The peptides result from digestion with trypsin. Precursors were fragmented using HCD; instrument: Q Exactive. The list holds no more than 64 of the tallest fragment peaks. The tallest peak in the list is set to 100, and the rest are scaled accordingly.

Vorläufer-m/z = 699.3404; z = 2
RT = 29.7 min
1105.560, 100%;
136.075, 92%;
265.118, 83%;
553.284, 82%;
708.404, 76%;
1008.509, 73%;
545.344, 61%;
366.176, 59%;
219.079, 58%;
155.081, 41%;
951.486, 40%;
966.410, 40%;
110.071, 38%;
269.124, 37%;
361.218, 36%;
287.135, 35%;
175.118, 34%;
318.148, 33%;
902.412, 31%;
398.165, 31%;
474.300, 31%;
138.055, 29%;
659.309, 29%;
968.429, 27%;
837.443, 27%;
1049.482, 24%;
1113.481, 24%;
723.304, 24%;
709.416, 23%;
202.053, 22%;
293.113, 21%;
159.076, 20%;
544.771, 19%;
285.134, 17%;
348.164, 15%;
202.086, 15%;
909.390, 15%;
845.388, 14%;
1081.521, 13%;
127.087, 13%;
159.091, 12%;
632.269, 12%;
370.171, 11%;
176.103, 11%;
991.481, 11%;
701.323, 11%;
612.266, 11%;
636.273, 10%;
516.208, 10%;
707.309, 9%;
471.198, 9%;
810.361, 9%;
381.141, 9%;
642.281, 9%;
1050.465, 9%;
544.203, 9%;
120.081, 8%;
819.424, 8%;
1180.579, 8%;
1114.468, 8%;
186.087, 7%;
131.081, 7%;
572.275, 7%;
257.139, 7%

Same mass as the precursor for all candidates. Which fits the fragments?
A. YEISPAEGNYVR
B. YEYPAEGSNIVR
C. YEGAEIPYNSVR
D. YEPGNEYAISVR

The answer is D.

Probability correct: 0.99
Fragment matches: 175.118: y1, 361.218: y3, 474.300: y4, 545.344: y5, 708.404: y6, 837.443: y7, 951.486: y8, 1008.509: y9, 1105.560: y10, 553.284: y10^2, 293.113: b2, 991.481: y9-NH3, 544.771: y10-NH3^2, 544.203: b5-NH3, 265.118: a2, 127.087: int. PG-CO, 155.081: int. PG, 269.124: int. PGN, 398.165: int. EPGN, 632.269: int. PGNEYA, 136.075: imm Y